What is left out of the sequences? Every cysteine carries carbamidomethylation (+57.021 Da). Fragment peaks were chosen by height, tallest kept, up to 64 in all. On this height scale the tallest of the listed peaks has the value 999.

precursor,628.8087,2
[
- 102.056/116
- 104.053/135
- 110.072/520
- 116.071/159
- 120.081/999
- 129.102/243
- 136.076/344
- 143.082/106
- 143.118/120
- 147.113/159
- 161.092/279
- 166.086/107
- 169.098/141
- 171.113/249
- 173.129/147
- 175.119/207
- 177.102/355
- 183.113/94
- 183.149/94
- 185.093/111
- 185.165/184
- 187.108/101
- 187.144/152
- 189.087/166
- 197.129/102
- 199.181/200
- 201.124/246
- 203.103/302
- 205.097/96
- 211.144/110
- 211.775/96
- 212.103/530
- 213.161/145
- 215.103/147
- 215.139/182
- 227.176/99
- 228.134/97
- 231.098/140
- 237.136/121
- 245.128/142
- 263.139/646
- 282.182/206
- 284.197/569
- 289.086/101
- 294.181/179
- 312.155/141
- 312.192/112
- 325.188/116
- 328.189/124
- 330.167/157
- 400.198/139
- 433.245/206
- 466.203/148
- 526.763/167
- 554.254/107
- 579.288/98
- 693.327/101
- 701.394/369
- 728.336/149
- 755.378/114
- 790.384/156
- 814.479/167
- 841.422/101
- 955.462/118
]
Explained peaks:
immonium H	110.072
immonium F	120.081
y1	166.086
a2	177.102
b2	205.097
y2-H2O	245.128
y2	263.139
int(PNI)	325.188
y3	400.198
int(NDVH)	466.203
y9(2+)	526.763
int(PNIND)	554.254
y6	728.336
y7	841.422
y8	955.462
Best hit: GFPNINDVHPF
Assignment confidence: very high
Close rivals: none close
Mods: none
Chemical formula: C59H81N15O16
Calculated monoisotopic mass: 1255.5986 Da
Precursor error: +3.4 ppm
Matched intensity: 31%
Source protein: Nucleolar GTP-binding protein 1 (NOG1, Q02892)
Position in protein: 67-77
Neutral mass: 1255.603 Da
Residues whose order the peaks leave open: G1-F2, N6-V8

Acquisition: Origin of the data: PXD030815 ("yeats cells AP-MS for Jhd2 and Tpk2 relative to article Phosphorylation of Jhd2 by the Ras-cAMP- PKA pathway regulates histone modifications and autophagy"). The sample under study is from Saccharomyces cerevisiae. The sample: material: affinity-purified protein complexes from cell lysate; medium: YPD rich medium; time: grown to OD600 1.0; extract: anti-FLAG or IgG bead affinity purification, on-bead trypsin digest. Protease: trypsin. The measurements used Q Exactive HF as the mass spectrometer and HCD for fragmentation.